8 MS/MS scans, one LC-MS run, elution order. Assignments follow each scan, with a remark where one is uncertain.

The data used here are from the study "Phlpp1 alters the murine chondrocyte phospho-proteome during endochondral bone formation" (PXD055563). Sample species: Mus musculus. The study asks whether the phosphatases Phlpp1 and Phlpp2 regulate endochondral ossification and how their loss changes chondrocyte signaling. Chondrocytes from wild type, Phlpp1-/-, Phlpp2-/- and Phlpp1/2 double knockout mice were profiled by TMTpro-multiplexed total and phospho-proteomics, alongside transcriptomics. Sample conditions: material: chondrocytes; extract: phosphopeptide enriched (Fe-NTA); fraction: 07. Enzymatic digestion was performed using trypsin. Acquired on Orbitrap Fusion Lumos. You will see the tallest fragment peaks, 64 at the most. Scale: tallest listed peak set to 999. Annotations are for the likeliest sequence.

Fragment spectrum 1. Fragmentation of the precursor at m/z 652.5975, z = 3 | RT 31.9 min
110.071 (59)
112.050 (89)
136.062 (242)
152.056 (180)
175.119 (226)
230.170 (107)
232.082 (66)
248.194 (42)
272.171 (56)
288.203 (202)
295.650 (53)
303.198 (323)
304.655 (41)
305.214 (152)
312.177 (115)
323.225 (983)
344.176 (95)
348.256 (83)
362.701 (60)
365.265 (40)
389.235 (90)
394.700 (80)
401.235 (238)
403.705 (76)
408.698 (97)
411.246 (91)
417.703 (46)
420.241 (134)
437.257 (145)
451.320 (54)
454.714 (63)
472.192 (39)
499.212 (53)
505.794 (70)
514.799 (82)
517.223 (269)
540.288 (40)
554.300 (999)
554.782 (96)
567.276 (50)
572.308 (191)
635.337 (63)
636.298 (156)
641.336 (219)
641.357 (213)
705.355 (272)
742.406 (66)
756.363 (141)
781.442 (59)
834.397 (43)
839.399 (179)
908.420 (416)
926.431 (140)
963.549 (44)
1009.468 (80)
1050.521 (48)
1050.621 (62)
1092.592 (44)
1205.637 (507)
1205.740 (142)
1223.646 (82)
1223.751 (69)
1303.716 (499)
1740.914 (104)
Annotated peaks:
- 175.12: y(1) +R
- 312.18: y(2) +H
- 411.25: y(3) +V
- 540.29: y(4) +E
- 641.34: y(5) +T
- 756.36: y(6) +D
- 420.24: b(1) +[TMTpro]-D
- 567.28: b(2) +M[Oxidation]
- 839.40: y(7)-H3PO4
- 926.43: y(8)-H3PO4
- 636.30: b(3)-H3PO4
- 834.40: b(5)-H3PO4
- 110.07: Imm-H
- 305.21: cleaved tag
Potential peptides:
#1 [TMTpro]-DM[Oxidation]S[Phospho]PTST[Phospho]DTEVHR: 0.85
#2 [TMTpro]-DM[Oxidation]S[Phospho]PTS[Phospho]TDTEVHR: 0.05
The peaks do not settle the modification site.
Modified residues: a TMTpro tag on the N-terminus, oxidation on M2, phosphorylation on S3 and phosphorylation on T7
Calculated mass: 1954.7705 Da
Matched intensity: 18%
Protein: AHNAK nucleoprotein 2 (Ahnak2, A0A7N9VR94)

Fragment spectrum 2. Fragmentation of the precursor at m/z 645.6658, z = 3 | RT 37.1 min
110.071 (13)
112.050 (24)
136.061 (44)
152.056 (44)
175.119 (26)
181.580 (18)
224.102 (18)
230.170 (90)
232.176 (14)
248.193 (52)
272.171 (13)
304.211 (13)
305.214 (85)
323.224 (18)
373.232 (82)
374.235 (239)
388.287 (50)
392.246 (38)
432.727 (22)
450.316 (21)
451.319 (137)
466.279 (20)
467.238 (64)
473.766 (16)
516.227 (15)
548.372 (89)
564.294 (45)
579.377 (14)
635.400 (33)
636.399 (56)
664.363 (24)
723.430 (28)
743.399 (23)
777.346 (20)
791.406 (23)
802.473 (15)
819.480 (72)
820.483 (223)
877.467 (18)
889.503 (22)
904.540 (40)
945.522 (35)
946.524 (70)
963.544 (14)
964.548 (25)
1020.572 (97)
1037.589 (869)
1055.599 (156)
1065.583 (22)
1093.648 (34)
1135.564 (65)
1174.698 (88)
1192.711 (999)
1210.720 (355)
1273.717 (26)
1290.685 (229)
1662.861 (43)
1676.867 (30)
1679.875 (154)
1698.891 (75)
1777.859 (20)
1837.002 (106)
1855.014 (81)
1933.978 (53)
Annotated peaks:
- 451.32: y(1) +K[TMTpro]
- 548.37: y(2) +P
- 635.40: y(3) +S
- 904.54: y(6) +PTA
- 564.29: b(3) +[TMTpro]-GSD
- 432.73: b(6)++ +GSR
- 516.23: b(7)++ +S[Phospho]
- 1273.72: y(10)-H3PO4
- 467.24: b(7)-H3PO4++
- 305.21: cleaved tag
Potential peptides:
#1 [TMTpro]-GSDGSRS[Phospho]PTASPK[TMTpro]: 0.85
#2 something else: 0.15
Modified residues: a TMTpro tag on the N-terminus, phosphorylation on S7 and a TMTpro tag on K13
Calculated mass: 1933.9756 Da
Matched intensity: 10%
Protein: E3 ubiquitin-protein ligase PDZRN3 (Pdzrn3, Q69ZS0)

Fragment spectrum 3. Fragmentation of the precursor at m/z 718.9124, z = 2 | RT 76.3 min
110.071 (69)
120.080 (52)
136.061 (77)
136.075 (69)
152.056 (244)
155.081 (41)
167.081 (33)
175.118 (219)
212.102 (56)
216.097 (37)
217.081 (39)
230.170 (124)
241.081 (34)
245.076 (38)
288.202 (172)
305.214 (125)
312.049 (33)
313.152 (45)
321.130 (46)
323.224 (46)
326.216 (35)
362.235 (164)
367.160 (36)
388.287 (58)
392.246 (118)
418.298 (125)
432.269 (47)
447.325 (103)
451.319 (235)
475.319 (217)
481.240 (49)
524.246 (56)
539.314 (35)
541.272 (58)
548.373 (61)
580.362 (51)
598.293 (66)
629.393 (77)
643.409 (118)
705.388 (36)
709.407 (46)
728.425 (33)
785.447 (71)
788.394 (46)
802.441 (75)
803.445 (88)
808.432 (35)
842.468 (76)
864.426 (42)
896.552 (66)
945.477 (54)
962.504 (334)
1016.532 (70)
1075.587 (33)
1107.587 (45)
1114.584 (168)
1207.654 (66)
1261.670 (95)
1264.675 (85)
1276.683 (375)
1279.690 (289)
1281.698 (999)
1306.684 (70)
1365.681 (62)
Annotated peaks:
- 175.12: y(1) +R
- 541.27: y(5)
- 598.29: y(6) +G
- 808.43: y(8) +PL
- 962.50: y(10) +PG
- 1075.59: y(11) +L
- 362.24: b(1) +[TMTpro]-G
- 475.32: b(2) +L
- 629.39: b(4) +PG
- 896.55: b(7) +PLG
- 524.25: y(5)-NH3
- 945.48: y(10)-NH3
- 447.33: a(2)
- 367.16: internal PPGD
- 305.21: cleaved tag
Potential peptides:
#1 [TMTpro]-GLPGPLGPPGDR: 0.99
Modified residues: a TMTpro tag on the N-terminus
Calculated mass: 1435.8108 Da
Matched intensity: 25%
Protein: Collagen, type IX, alpha 3 (Col9a3, A2ACT7)

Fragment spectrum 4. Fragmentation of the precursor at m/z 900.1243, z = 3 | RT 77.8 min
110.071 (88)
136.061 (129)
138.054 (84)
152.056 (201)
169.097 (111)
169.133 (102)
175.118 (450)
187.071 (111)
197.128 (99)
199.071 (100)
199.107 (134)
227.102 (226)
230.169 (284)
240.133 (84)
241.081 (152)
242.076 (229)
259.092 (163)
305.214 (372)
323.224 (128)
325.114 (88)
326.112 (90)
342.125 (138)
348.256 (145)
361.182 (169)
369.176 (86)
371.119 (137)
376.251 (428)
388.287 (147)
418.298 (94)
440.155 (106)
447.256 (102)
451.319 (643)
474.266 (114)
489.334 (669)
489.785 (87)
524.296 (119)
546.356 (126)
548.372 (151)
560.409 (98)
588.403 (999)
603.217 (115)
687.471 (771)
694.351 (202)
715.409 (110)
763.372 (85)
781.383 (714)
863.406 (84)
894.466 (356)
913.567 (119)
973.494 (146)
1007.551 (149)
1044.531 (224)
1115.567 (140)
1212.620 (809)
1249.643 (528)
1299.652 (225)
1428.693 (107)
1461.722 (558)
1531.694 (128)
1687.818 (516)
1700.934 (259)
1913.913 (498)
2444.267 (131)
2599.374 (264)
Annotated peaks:
- 451.32: y(1) +K[TMTpro]
- 489.79: y(5)++
- 376.25: b(1) +[TMTpro]-A
- 489.33: b(2) +L
- 588.40: b(3) +V
- 687.47: b(4) +V
- 913.57: b(6) +PE
- 524.30: y(6)-H3PO4++
- 1249.64: y(8)-H3PO4
- 1461.72: y(10)-H3PO4
- 1687.82: y(12)-H3PO4
- 1913.91: y(14)-H3PO4
- 348.26: a(1)
- 560.41: a(3)
- 169.13: internal VP-CO
- 197.13: internal VP
- 199.11: internal PE-CO
- 227.10: internal PE
- 305.21: cleaved tag
Potential peptides:
#1 [TMTpro]-ALVVPEPEPDSDS[Phospho]NQERK[TMTpro]: 0.95
Modified residues: a TMTpro tag on the N-terminus, phosphorylation on S13 and a TMTpro tag on K18
Calculated mass: 2697.3508 Da
Matched intensity: 47%
Protein: E3 ubiquitin-protein ligase BRE1A (Rnf20, Q5DTM8)

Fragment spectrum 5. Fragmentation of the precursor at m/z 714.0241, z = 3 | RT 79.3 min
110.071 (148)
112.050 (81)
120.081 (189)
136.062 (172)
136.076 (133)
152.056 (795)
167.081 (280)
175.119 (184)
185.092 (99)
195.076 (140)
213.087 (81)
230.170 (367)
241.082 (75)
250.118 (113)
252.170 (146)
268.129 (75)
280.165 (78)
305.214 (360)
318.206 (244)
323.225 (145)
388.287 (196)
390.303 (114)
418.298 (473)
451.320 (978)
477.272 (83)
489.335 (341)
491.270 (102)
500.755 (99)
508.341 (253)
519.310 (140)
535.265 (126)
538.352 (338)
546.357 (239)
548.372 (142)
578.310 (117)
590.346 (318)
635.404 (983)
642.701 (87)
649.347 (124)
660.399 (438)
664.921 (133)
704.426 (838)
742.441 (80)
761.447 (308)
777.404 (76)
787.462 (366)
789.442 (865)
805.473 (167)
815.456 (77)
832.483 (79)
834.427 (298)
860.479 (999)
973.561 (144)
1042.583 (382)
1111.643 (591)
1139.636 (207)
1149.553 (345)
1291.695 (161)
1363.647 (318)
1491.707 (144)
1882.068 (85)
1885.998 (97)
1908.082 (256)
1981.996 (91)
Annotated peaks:
- 451.32: y(1) +K[TMTpro]
- 538.35: y(2) +S
- 635.40: y(3) +P
- 318.21: y(3)++
- 500.76: y(6)++ +PTS[Phospho]
- 418.30: b(1) +[TMTpro]-L
- 489.34: b(2) +A
- 546.36: b(3) +G
- 660.40: b(4) +N
- 789.44: b(5) +E
- 860.48: b(6) +A
- 973.56: b(7) +L
- 704.43: y(4)-H3PO4
- 805.47: y(5)-H3PO4
- 535.27: y(7)-H3PO4++
- 1042.58: b(8)-H3PO4
- 1139.64: b(9)-H3PO4
- 390.30: a(1)
- 761.45: a(5)
- 832.48: a(6)
- 167.08: internal PS-H2O
- 185.09: internal PS
- 305.21: cleaved tag
Potential peptides:
#1 [TMTpro]-LAGNEALS[Phospho]PTS[Phospho]PSK[TMTpro]: 0.98
Modified residues: a TMTpro tag on the N-terminus, phosphorylation on S8, phosphorylation on S11 and a TMTpro tag on K14
Calculated mass: 2139.0511 Da
Matched intensity: 54%
Protein: Proline and serine-rich protein 2 (Proser2, Q8C5R2)

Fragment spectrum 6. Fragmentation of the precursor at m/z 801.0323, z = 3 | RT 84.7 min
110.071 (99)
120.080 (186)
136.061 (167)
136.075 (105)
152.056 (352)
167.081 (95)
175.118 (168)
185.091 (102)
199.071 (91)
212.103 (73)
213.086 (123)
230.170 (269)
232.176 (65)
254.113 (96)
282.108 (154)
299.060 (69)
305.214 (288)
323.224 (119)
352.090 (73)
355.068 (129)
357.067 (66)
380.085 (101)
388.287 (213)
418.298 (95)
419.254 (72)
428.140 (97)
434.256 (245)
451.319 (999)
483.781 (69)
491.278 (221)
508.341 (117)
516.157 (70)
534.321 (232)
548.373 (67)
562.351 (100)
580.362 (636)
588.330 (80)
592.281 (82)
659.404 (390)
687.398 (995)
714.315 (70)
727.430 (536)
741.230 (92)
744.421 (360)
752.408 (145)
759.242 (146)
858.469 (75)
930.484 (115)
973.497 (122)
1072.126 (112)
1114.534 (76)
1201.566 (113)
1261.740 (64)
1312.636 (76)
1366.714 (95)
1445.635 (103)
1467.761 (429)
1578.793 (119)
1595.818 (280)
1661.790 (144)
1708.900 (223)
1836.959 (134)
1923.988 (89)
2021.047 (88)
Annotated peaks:
- 451.32: y(1) +K[TMTpro]
- 580.36: y(2) +E
- 727.43: y(3) +F
- 858.47: y(4) +M
- 973.50: y(5) +D
- 434.26: b(1) +[TMTpro]-E
- 491.28: b(2) +G
- 588.33: b(3) +P
- 687.40: b(4) +V
- 744.42: b(5) +G
- 930.48: b(7) +GE
- 562.35: y(2)-H2O
- 1114.53: b(9)-H3PO4
- 1201.57: b(10)-H3PO4
- 1445.64: b(12)-H3PO4
- 659.40: a(4)
- 120.08: Imm-F
- 305.21: cleaved tag
Potential peptides:
#1 [TMTpro]-EGPVGGES[Phospho]DSEDMFEK[TMTpro]: 0.70
#2 [TMTpro]-EGPVGGESDS[Phospho]EDMFEK[TMTpro]: 0.30
The peaks do not settle the modification site.
Protein: Microtubule cross-linking factor 1 (Mtcl1, Q3UHU5)

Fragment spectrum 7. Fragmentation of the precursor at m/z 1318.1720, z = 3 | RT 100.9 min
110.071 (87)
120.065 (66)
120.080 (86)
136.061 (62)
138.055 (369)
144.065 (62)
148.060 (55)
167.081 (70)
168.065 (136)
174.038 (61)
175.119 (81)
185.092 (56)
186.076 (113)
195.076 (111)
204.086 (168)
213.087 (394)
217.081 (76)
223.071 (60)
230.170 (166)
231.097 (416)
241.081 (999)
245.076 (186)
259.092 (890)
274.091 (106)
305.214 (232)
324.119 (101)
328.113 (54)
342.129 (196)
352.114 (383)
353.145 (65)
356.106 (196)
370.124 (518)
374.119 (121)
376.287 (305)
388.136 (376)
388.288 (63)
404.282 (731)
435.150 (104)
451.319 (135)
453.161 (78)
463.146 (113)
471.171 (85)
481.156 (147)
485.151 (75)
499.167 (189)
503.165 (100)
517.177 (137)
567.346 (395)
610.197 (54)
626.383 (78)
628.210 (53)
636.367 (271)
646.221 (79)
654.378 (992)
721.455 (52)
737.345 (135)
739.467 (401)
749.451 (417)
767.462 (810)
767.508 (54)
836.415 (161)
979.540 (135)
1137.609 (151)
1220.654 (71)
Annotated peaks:
- 120.07: y(1) +T
- 404.28: b(1) +[TMTpro]-V
- 567.35: b(2) +Y
- 654.38: b(3) +S
- 767.46: b(4) +L
- 979.54: b(6) +PD
- 1137.61: b(8) +GT
- 231.10: y(2)-H2O
- 636.37: b(3)-H2O
- 749.45: b(4)-H2O
- 376.29: a(1)
- 626.38: a(3)
- 739.47: a(4)
- 356.11: internal EED-H2O
- 370.12: internal EEE-H2O
- 374.12: internal EED
- 388.14: internal EEE
- 503.17: internal EEDE
- 517.18: internal EEEE
- 120.08: Imm-F
- 305.21: cleaved tag
Potential peptides:
#1 [TMTpro]-VYSLPDGTFS[Phospho]SEEDEEDEEEEEEEEEEEET: 0.25
#2 [TMTpro]-VYSLPDGTFSS[Phospho]EEDEEDEEEEEEEEEEEET: 0.20
#3 [TMTpro]-VYSLPDGTFSSEEDEEDEEEEEEEEEEEET[Phospho]: 0.15
#4 something else: 0.40
The peaks do not settle the modification site.

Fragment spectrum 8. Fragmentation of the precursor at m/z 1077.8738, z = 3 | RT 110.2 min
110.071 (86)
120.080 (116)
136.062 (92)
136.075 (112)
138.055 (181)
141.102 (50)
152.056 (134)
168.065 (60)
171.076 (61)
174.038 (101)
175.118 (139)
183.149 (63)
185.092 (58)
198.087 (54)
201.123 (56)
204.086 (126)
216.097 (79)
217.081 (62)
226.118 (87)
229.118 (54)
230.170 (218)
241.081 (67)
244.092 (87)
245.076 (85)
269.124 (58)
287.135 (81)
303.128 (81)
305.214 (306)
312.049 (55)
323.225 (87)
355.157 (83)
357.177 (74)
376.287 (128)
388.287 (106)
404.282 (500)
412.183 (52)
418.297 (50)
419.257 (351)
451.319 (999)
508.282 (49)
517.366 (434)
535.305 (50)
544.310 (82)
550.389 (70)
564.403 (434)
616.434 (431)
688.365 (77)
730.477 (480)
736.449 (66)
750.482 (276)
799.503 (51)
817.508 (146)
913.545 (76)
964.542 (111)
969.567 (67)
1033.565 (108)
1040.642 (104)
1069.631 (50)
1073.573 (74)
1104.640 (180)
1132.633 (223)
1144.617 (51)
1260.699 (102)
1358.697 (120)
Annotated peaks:
- 451.32: y(1) +K[TMTpro]
- 564.40: y(2) +L
- 750.48: y(3) +W
- 913.55: y(4) +Y
- 1073.57: y(5) +C[Carbamidomethyl]
- 1144.62: y(6) +A
- 404.28: b(1) +[TMTpro]-V
- 517.37: b(2) +I
- 616.43: b(3) +V
- 730.48: b(4) +N
- 817.51: b(5) +S
- 964.54: b(6) +M[Oxidation]
- 799.50: b(5)-H2O
- 1033.57: b(7)-H3PO4
- 1132.63: b(8)-H3PO4
- 1260.70: b(9)-H3PO4
- 376.29: a(1)
- 198.09: internal SQ-H2O
- 201.12: internal DL-CO
- 216.10: internal SQ
- 229.12: internal DL
- 244.09: internal QD
- 269.12: internal QAS-H2O
- 287.14: internal QAS
- 303.13: internal SQS
- 357.18: internal QDL
- 136.08: Imm-Y
- 305.21: cleaved tag
Potential peptides:
#1 [TMTpro]-VIVNSM[Oxidation]S[Phospho]VQDLQASQSAC[Carbamidomethyl]YWLK[TMTpro]: 0.95
Modified residues: a TMTpro tag on the N-terminus, oxidation on M6, phosphorylation on S7, carbamidomethylation on C18 and a TMTpro tag on K22
Calculated mass: 3230.6002 Da
Matched intensity: 62%
Protein: Metal cation symporter ZIP14 (Slc39a14, Q75N73)